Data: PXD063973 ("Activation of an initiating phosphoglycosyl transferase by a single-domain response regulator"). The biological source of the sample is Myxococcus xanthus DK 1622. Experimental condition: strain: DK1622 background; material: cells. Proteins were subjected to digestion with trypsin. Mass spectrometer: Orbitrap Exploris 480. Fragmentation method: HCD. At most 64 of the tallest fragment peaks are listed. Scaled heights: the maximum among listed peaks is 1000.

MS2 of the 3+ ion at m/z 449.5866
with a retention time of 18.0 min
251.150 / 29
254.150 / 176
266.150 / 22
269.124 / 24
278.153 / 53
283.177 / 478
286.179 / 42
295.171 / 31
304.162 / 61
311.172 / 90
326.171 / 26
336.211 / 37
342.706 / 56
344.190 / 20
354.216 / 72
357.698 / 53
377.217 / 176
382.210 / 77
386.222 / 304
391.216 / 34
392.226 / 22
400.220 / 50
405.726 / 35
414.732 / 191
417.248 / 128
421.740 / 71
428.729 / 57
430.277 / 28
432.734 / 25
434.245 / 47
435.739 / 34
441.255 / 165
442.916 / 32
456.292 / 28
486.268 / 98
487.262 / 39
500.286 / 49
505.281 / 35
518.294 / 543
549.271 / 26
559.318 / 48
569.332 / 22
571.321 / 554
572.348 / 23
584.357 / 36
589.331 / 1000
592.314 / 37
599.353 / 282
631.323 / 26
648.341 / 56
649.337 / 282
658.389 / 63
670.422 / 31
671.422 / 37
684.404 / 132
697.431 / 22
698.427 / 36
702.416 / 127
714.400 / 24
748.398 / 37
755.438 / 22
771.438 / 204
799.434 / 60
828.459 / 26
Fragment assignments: 278.153 (y2 +MK), 377.217 (y3 +V), 434.245 (y4 +G), 505.281 (y5 +A), 592.314 (y6 +S), 649.337 (y7 +G), 748.398 (y8 +V), 486.268 (b4), 599.353 (b5 +I), 698.427 (b6 +V), 755.438 (b7 +G), 421.740 (b8++ +S), 631.323 (y7-H2O), 382.210 (b3-NH3), 670.422 (a6)
Peptide matches:
- IRESIVGSAGVMK, very high
PTMs: none
Calculated mass: 1345.7388 Da
Precursor error: -0.6 ppm
Intensity explained: 19%
Cleavages seen: 8 of 12
Protein: Methyl-accepting chemotaxis protein (MXAN_6962, Q1CWZ6)
Protein positions: 343-355
Organism: Myxococcus xanthus
Order taken from the database: I1-S4, M12-K13